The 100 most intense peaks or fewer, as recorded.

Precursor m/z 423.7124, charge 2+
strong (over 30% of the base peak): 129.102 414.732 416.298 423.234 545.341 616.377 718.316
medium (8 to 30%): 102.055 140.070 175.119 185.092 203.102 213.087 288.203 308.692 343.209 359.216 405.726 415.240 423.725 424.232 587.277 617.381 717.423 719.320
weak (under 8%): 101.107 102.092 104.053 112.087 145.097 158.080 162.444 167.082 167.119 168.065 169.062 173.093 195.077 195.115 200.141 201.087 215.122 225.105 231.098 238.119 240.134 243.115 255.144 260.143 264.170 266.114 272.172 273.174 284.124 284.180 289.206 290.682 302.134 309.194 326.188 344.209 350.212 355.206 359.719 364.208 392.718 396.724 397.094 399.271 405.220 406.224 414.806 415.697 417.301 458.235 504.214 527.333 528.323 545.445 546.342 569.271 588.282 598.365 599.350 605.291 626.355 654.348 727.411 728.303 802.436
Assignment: KMEDAPR (confidence 0.99)
Formula: C34H59N11O12S; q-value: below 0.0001; Taxon: Akkermansia muciniphila; Measured neutral mass: 845.410 Da; Residues whose order the peaks leave open: none
Annotation: 175.119 = y1, 272.172 = y2, 343.209 = y3, 458.235 = y4, 587.277 = y5, 718.316 = y6, 260.143 = b2, 504.214 = b4, 255.144 = y2-17, 569.271 = y5-18, 243.115 = b2-17, 101.107 = a1, 284.124 = internal DAP, 102.055 = immonium E, 104.053 = immonium M, 112.087 = immonium R-17, 344.209 = y3 iso1, 588.282 = y5 iso1, 719.320 = y6 iso1

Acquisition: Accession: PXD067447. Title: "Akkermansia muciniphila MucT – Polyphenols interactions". Sample source (organism): Akkermansia muciniphila ATCC BAA-835. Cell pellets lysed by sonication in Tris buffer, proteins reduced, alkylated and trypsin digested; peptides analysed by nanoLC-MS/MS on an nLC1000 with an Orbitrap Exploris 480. Protease: trypsin. Acquisition details: instrument Orbitrap Exploris 480, fragmentation HCD.